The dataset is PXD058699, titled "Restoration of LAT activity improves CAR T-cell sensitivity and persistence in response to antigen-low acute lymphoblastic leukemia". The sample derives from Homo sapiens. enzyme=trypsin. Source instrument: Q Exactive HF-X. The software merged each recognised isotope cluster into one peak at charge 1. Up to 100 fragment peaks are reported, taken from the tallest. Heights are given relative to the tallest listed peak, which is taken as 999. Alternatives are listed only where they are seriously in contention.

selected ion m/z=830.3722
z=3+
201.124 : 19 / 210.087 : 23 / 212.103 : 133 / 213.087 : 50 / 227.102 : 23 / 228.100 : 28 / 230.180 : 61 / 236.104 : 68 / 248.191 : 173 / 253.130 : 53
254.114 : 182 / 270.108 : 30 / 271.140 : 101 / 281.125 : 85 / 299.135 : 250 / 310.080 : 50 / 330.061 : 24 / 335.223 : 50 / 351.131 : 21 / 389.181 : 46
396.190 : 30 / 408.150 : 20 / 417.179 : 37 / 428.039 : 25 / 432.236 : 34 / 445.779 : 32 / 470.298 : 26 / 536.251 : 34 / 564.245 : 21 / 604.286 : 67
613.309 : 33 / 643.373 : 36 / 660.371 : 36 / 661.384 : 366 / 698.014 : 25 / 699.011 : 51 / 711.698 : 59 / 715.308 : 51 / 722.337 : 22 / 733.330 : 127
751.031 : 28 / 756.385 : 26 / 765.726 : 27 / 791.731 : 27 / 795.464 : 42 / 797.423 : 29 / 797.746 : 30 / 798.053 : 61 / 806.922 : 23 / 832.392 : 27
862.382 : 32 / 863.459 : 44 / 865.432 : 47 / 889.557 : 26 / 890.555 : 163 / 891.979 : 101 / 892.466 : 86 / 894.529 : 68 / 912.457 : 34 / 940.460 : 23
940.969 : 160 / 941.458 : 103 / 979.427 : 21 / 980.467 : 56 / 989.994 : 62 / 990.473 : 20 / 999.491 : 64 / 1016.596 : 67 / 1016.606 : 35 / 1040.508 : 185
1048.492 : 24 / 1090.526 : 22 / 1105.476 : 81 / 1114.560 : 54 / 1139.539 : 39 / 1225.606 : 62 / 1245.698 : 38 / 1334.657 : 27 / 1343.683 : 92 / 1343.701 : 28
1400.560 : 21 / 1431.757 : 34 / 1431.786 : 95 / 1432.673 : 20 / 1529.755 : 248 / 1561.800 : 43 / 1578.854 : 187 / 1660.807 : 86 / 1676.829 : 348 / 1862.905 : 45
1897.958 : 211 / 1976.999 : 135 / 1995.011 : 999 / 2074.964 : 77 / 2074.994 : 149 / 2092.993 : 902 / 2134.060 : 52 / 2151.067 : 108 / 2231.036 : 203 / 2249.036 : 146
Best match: AAS[Phospho]SPDGFFWTQGS[Phospho]PK[Label:2H(4)]PGTASPK[Label:2H(4)]
P(correct): 85%
Alternatives: AASS[Phospho]PDGFFWTQGS[Phospho]PK[Label:2H(4)]PGTASPK[Label:2H(4)] (prob. 15%)
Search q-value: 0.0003; Protein: Inactive tyrosine-protein kinase PRAG1 (PRAG1, Q86YV5); Protein positions: 824-846; Species: Homo sapiens; Measured neutral mass: 2488.095 Da; Order not fixed by the main ion series: A1-S3, P5-D6, T11-Q12, G13-S14, P15-K16, P17-A20, P22-K23
Peak assignments for the leading candidate:
1995.011 → y19-H3PO4
2092.993 → y19
661.384 → y7
1676.829 → y15
299.135 → b4-H3PO4
1529.755 → y14
1897.958 → y18-H3PO4
1578.854 → y15-H3PO4
248.191 → y2
890.555 → y9
940.969 → y17++
2074.994 → y19-H2O
2249.036 → y21-H3PO4
212.103 → b3-H3PO4
891.979 → y17-H3PO4++
1431.786 → y14-H3PO4
1343.683 → y13
1016.596 → y11-H3PO4
1225.606 → y12-NH3
230.180 → y2-H2O
1114.560 → y11
715.308 → b8-H3PO4
213.087 → int. PD
310.080 → b3
335.223 → y3
1862.905 → y17-H2O
863.459 → y16-H3PO4++
1245.698 → y13-H3PO4
417.179 → int. PDGF
643.373 → y7-H2O
912.457 → y16++
613.309 → y12-NH3++
862.382 → b9-H3PO4
445.779 → y9++
270.108 → int. PDG
396.190 → b5-H3PO4
756.385 → y14-H2O++
1090.526 → y20++
564.245 → int. PDGFF